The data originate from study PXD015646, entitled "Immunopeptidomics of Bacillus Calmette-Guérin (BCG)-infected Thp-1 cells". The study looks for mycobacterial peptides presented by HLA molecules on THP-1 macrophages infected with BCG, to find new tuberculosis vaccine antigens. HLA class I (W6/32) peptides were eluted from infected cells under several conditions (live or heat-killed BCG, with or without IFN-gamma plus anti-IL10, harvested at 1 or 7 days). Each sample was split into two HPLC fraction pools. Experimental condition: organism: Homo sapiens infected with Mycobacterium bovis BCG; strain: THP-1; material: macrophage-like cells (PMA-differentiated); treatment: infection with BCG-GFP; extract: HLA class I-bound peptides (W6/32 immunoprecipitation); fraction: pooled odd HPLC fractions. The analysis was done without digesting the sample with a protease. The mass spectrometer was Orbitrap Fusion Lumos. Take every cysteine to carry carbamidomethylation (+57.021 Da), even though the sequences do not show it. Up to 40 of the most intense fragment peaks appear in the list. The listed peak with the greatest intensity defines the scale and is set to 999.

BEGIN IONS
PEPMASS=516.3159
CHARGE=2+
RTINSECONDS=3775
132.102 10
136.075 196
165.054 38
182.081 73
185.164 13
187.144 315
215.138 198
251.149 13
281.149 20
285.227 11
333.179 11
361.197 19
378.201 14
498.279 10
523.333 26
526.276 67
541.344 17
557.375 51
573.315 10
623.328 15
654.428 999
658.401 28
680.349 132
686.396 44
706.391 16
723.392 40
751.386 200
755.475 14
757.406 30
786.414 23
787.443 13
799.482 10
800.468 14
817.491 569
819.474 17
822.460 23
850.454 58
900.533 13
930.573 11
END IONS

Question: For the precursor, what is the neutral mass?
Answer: The expression (m/z − 1.00728) × 2 evaluates to 1030.617 Da.

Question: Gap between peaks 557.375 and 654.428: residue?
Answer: The residue matching the gap of 97.053 is proline (P), residue mass 97.053.

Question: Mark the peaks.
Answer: {"132.102": "y1 +L", "557.375": "y5", "654.428": "y6 +P", "817.491": "y7 +Y", "930.573": "y8 +L", "215.138": "b2 +TL", "378.201": "b3 +Y", "787.443": "b7", "900.533": "b8 +I", "800.468": "y7-NH3", "187.144": "a2", "523.333": "internal-PGRVI", "136.075": "imm Y"}

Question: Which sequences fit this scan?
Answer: TLYPGRVIL, probability 99%

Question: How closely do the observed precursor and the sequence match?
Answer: We calculate m/z 516.3160, so the error is -0.3 ppm.

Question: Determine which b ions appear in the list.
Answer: b2, b3, b7 and b8.

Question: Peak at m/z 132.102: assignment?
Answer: m/z 132.102: y1, the last residue (L), charge 1+.

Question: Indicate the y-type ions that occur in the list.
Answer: y1, y5, y6, y7 and y8.